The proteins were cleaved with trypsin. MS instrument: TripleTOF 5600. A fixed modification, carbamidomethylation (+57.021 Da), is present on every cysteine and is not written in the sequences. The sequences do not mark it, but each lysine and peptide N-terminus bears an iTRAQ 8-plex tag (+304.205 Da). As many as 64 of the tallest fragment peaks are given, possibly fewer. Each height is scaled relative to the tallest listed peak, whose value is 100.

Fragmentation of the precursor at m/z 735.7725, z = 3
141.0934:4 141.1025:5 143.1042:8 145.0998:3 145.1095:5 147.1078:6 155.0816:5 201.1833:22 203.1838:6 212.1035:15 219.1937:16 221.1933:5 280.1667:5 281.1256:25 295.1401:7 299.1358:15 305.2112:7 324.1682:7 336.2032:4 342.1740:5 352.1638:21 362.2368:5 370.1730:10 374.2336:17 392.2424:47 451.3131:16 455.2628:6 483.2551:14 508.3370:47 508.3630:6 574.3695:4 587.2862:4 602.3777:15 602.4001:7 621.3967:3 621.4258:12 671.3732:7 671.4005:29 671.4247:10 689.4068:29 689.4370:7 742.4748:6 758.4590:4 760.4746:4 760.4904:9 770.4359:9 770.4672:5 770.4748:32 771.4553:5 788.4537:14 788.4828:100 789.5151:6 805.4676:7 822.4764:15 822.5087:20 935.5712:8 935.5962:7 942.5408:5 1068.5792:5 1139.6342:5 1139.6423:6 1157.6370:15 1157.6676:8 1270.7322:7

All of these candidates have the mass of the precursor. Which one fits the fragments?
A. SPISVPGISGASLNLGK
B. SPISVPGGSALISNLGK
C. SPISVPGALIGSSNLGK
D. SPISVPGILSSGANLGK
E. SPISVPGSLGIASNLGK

B (SPISVPGGSALISNLGK). Counting the matched b and y ions gives 10 for A, 12 for B, 10 for C, 8 for D and 9 for E.

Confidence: secure, 99%
Ion assignments:
* 451.3131 = y1
* 508.3370 = y2
* 621.4258 = y3
* 822.5087 = y5
* 935.5712 = y6
* 392.2424 = b1
* 602.3777 = b3
* 689.4068 = b4
* 788.4828 = b5
* 942.5408 = b7
* 1157.6370 = b10
* 1270.7322 = b11
* 805.4676 = y5-17
* 671.4005 = b4-18
* 770.4748 = b5-18
* 1068.5792 = b9-18
* 1139.6342 = b10-18
* 155.0816 = int. PG
* 212.1035 = int. PGG
* 299.1358 = int. PGGS
* 370.1730 = int. PGGSA
* 483.2551 = int. PGGSAL
* 305.2112 = whole tag